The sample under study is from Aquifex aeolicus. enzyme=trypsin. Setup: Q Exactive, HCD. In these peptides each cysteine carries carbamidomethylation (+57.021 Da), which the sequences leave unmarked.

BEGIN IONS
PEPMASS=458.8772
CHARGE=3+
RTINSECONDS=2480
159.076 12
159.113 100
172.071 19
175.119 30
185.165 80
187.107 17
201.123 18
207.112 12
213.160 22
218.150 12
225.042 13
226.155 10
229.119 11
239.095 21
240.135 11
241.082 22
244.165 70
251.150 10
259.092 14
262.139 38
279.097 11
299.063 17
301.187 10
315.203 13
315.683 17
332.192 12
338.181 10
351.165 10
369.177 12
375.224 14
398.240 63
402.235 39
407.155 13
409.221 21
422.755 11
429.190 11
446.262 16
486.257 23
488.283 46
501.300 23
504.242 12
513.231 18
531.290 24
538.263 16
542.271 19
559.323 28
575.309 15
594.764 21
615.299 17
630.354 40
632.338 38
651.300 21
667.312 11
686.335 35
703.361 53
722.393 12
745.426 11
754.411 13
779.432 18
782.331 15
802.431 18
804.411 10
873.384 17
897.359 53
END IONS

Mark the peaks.
| m/z | ion |
|---|---|
| 175.119 | y1 |
| 338.181 | y2 |
| 409.221 | y3 |
| 538.263 | y4 |
| 667.312 | y5 |
| 782.331 | y6 |
| 897.359 | y7 |
| 513.231 | y8++ |
| 594.764 | y9++ |
| 187.107 | b2 |
| 159.113 | a2 |

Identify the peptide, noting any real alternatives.
SVYKDDEEAYR
Confidence in the match: 99%

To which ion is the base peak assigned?
The signal at m/z 159.113 is annotated a2: the first 2 residues (SV), charge 1+, minus CO.

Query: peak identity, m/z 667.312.
m/z 667.312 is y5: the last 5 residues (EEAYR), charge 1+.

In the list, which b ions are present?
b2.

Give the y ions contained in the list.
y1, y2, y3, y4, y5, y6, y7, y8 and y9.